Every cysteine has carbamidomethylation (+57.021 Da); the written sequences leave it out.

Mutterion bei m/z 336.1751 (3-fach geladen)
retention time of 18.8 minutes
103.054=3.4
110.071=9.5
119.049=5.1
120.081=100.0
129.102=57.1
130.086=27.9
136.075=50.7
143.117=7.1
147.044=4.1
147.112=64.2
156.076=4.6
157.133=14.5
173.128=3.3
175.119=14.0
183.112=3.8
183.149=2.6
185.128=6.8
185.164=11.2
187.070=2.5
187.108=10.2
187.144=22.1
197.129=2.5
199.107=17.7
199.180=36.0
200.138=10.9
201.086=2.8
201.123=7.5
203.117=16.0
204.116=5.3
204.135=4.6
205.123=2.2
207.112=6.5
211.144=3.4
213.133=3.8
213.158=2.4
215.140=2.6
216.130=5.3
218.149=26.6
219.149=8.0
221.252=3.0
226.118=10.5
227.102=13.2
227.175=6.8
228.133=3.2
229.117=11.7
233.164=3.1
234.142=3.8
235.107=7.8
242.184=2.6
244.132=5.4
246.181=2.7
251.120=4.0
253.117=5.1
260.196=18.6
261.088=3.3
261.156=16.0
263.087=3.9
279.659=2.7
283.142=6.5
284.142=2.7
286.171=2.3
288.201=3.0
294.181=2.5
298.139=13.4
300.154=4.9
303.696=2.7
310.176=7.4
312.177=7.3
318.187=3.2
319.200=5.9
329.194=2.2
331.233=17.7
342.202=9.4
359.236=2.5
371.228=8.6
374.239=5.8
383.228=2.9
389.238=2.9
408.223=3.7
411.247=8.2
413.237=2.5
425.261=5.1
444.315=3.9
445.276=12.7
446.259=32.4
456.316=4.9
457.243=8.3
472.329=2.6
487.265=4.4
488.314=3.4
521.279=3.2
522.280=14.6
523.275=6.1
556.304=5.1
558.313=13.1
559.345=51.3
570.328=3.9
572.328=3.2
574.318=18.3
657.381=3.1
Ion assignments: 175.119 -> y1; 312.177 -> y2; 411.247 -> y3; 558.313 -> y4; 279.659 -> y4++; 657.381 -> y5; 329.194 -> y5++; 235.107 -> b2; 207.112 -> a2; 110.071 -> imm. H; 120.081 -> imm. F; 136.075 -> imm. Y
Best hit: YADVFVHR [0.99]
PTMs: none
Chemical formula: C47H67N13O12
Precursor mass error: +0.3 ppm
Intensity explained: 22%
Backbone bonds with an ion: 6 of 7
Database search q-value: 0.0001

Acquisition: The sample was prepared from Arabidopsis thaliana. The study looks for proteins that interact with QQS in Arabidopsis anthers at flower stages 12-15. Anthers from plants overexpressing tagged QQS (35S:QQS-Flag or 35S:QQS-GFP) and from wild type were immunoprecipitated with anti-FLAG or anti-GFP and analysed by MS. Wild type serves as the background control for each tag. Sample details: material: anthers; time: flower stage 12-15; genotype: wild type; extract: anti-FLAG immunoprecipitation. The proteins had been digested by trypsin. Acquired on LTQ with HCD.